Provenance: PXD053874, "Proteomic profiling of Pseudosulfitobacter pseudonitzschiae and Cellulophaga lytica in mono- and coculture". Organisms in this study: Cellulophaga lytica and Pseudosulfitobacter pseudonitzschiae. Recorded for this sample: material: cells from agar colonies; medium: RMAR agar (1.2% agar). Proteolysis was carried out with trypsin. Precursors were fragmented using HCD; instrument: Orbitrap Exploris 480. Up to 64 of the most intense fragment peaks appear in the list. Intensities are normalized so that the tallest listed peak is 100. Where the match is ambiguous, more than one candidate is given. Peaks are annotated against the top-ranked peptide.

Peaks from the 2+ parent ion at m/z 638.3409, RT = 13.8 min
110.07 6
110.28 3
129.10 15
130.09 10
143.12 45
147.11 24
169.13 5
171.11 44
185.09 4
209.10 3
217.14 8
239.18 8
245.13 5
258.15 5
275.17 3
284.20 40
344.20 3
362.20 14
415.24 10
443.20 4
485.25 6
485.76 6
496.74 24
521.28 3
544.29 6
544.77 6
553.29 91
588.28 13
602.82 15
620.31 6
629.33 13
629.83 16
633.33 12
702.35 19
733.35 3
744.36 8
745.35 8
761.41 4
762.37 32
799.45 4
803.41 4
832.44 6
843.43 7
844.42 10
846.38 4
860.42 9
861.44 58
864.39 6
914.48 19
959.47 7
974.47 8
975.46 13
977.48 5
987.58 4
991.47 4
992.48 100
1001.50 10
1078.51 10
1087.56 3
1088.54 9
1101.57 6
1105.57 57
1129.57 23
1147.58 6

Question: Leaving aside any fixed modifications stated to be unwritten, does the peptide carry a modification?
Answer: No.

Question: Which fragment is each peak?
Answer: y1 +K 147.11; y2 +Q 275.17; y3 +S 362.20; y5 +RD 633.33; y6 +E 762.37; y7 +V 861.44; y8 +M 992.48; y8²⁺ 496.74; y9 +I 1105.57; y9²⁺ 553.29; y10²⁺ +V 602.82; b2 +AV 171.11; b3 +I 284.20; b4 +M 415.24; b7 +VER 799.45; b8 +D 914.48; b9 +S 1001.50; b10 +Q 1129.57; y1-H2O 129.10; y1-NH3 130.09; y2-NH3 258.15; y6-H2O 744.36; y6-NH3 745.35; y7-H2O 843.43; y7-NH3 844.42; y8-H2O 974.47; y8-NH3 975.46; y9-H2O 1087.56; y9-NH3 1088.54; y9-H2O²⁺ 544.29; y9-NH3²⁺ 544.77; a2 143.12; a10 1101.57; parent-H2O²⁺ 629.33; parent-NH3²⁺ 629.83; internal-IM-CO 217.14; internal-IM 245.13; internal-VIM 344.20

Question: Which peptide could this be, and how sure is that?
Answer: AVIMVERDSQK - near certain

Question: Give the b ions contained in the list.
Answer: b2, b3, b4, b7, b8, b9 and b10.

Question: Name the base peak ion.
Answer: m/z 992.48: y8, the last 8 residues (MVERDSQK), charge 1+.

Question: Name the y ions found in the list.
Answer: y1, y2, y3, y5, y6, y7, y8, y9 and y10.